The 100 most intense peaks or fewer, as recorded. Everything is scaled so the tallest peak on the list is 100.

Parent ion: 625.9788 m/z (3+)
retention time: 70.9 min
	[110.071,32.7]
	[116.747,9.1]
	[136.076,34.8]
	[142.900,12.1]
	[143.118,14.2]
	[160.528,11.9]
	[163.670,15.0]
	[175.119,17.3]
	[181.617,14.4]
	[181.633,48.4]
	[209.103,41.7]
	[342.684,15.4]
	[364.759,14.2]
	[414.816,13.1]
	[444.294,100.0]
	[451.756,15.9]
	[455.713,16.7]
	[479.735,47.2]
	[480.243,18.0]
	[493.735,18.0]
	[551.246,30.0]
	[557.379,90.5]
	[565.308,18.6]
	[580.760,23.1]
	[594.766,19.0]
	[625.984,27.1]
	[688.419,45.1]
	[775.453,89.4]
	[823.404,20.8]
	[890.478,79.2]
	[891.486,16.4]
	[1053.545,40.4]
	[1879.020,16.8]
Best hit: HALKDEEYDSMLGIVR
Assignment confidence: confident, 99%
Not ruled out: none in contention
Modifications: none
Formula: C81H130N22O27S
Monoisotopic mass: 1874.9196 Da
Explained intensity: 70%
Bonds covered: 9 of 15
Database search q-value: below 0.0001
Organism: Arabidopsis thaliana
Residues whose order the peaks leave open: H1-A2, L3-D5, G13-V15
Peak annotations: 175.12 y1, 444.29 y4, 557.38 y5, 688.42 y6, 775.45 y7, 890.48 y8, 1053.55 y9, 209.10 b2, 565.31 b5, 823.40 b7, 493.74 b8^2, 551.25 b9^2, 594.77 b10^2, 625.98 precursor^3, 110.07 imm. H, 136.08 imm. Y, 891.49 y8+i

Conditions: The sample was sourced from Arabidopsis thaliana. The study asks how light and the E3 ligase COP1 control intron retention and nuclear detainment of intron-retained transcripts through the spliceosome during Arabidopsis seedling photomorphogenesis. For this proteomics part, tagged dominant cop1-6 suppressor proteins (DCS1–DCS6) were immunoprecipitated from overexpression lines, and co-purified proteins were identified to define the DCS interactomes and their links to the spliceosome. Sample details: genotype: DCS2 overexpression (YFP tag); treatment: immunoprecipitation bait DCS2 (YFP tag). Proteins were subjected to digestion with trypsin. The fragmentation method was HCD, and the measurements were made on Orbitrap Fusion.